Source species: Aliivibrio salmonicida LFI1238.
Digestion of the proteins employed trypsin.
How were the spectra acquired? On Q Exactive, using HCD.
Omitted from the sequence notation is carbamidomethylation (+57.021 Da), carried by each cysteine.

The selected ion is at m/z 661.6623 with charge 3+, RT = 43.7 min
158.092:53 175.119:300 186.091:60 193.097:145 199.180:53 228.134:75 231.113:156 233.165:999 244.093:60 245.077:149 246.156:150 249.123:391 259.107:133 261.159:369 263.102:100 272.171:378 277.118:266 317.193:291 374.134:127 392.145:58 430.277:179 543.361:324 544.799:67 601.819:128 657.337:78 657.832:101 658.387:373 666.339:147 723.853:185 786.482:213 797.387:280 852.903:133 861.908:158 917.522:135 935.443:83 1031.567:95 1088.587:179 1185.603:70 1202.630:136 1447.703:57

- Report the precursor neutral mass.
  Using (m/z − 1.00728) × 3, the mass is 1981.965 Da.

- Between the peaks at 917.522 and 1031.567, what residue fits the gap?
  The difference is 114.045, which corresponds to asparagine (N), residue mass 114.043.

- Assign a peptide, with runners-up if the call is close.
  IFEFDENGNMKDLLAAR
Probability correct: 0.99
Competing matches: none in contention

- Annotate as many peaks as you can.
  {"233.17": "a2", "249.12": "internal FE-28", "658.39": "y6", "261.16": "b2", "543.36": "y5", "175.12": "y1", "317.19": "y3", "797.39": "y14(2+)", "277.12": "internal FE", "786.48": "y7", "723.85": "y13(2+)", "430.28": "y4", "1088.59": "y10", "861.91": "y15(2+)", "246.16": "y2", "245.08": "internal DE", "666.34": "y12(2+)", "1202.63": "y11", "917.52": "y8", "852.90": "y15-18(2+)", "259.11": "internal FE-18", "601.82": "y11(2+)", "374.13": "internal EFD-18", "657.83": "y12-17(2+)", "263.10": "internal FD", "1031.57": "y9", "935.44": "y16(2+)", "657.34": "y12-18(2+)", "1185.60": "y11-17", "544.80": "y10(2+)", "244.09": "internal EN", "392.15": "internal EFD", "158.09": "y1-17"}

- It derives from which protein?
  Thiol:disulfide interchange protein (dsbC, B6EMW9), residues 95 to 111.

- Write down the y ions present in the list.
  y1, y2, y3, y4, y5, y6, y7, y8, y9, y10, y11, y12, y13, y14, y15 and y16.

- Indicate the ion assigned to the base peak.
  The ion a2 gives the peak at m/z 233.165; it corresponds to the first 2 residues (IF), charge 1+, minus CO.

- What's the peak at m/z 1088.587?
  At m/z 1088.587: y10, corresponding to the last 10 residues (GNMKDLLAAR), charge 1+.